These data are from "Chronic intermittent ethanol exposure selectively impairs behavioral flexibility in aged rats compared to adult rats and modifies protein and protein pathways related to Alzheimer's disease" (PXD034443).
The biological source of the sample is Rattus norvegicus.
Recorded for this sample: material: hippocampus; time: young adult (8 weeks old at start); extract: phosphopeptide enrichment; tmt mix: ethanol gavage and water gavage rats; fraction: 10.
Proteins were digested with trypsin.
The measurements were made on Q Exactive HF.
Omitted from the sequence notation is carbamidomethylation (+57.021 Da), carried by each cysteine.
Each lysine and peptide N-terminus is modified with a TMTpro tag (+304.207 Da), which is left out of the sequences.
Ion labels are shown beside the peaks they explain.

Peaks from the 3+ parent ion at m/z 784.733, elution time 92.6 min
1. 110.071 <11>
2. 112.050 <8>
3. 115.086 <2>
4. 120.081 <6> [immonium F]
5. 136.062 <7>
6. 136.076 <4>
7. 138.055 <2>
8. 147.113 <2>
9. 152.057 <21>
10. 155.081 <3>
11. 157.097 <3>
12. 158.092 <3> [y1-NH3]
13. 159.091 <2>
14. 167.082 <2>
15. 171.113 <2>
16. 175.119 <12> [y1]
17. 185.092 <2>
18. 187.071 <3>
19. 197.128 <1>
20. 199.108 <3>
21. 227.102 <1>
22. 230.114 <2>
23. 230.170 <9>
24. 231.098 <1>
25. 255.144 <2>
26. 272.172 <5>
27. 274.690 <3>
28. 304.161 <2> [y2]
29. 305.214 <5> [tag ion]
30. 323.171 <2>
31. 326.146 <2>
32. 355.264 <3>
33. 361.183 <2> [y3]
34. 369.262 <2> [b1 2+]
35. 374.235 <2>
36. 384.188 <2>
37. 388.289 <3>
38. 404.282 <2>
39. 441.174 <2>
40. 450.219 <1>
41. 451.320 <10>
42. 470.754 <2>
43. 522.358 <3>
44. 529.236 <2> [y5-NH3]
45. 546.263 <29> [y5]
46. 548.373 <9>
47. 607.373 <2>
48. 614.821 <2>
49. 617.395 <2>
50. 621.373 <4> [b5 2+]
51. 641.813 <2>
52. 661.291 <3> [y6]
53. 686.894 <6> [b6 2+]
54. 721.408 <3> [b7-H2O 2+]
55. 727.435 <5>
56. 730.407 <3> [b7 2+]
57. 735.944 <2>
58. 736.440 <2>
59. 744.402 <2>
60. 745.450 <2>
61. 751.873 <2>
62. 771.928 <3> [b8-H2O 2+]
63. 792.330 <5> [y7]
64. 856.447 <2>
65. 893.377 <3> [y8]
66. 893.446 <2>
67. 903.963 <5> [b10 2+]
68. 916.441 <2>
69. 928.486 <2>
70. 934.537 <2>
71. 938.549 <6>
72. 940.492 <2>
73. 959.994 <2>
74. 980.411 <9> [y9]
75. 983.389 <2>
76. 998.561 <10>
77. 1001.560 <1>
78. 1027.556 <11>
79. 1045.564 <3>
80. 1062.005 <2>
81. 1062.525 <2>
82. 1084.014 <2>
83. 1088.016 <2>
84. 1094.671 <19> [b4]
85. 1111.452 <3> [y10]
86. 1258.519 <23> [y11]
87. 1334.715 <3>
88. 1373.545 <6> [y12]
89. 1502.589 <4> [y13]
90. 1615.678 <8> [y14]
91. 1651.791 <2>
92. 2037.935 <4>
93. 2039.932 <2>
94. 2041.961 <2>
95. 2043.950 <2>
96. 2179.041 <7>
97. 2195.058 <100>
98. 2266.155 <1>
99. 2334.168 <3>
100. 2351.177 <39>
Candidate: KLEDFMSTMDANGER
Certainty: secure
Chemical formula: C87[13C]14H164N22[15N]4O33S2; Intensity explained: 30%; Backbone bonds with an ion: 13 of 14; Protein: Spectrin beta chain, non-erythrocytic 2 (Sptbn2, Q9QWN8); Location: 1213-1227; Neutral mass: 2351.177 Da